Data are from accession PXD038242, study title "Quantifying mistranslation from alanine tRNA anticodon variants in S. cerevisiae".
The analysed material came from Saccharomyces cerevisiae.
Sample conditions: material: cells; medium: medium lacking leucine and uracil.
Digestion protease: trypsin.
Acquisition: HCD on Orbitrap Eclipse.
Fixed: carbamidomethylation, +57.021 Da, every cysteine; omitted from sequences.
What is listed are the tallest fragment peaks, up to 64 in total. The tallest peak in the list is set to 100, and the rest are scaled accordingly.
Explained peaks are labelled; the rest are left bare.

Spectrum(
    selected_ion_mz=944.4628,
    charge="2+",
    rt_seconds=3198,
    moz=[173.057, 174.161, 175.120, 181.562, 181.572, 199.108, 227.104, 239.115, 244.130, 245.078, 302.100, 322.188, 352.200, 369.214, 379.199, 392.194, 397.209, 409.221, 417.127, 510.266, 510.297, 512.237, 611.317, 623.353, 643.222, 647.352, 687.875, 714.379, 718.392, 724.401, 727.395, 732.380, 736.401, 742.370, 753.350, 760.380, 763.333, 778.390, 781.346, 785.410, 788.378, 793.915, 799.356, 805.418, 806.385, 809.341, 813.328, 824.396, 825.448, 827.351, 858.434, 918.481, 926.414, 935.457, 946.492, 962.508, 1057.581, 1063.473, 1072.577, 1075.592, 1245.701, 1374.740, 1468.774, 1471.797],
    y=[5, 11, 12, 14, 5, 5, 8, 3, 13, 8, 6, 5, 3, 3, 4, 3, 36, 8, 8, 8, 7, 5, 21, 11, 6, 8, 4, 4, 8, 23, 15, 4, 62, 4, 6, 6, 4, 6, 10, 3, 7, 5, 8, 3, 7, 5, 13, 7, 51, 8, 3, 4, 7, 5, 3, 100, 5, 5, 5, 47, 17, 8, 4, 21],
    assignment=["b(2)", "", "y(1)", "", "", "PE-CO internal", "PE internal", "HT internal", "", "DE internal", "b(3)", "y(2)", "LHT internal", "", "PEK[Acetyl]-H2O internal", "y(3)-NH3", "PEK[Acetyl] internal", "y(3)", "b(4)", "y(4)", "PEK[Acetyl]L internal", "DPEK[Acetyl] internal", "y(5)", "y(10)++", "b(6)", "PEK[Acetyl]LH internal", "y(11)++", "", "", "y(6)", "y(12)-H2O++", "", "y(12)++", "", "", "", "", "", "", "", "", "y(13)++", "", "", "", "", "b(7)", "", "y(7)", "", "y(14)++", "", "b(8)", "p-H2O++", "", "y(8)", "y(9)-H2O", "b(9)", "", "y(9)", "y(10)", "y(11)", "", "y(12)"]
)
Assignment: GDEDPEK[Acetyl]LHTLTTSFR (near certain)
Monoisotopic mass: 1886.9010 Da | Precursor error: +5.3 ppm | Intensity explained: 78% | Backbone bonds with an ion: 14 of 15 | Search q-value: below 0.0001 | Taxon: Saccharomyces cerevisiae | Observed mass: 1886.911 Da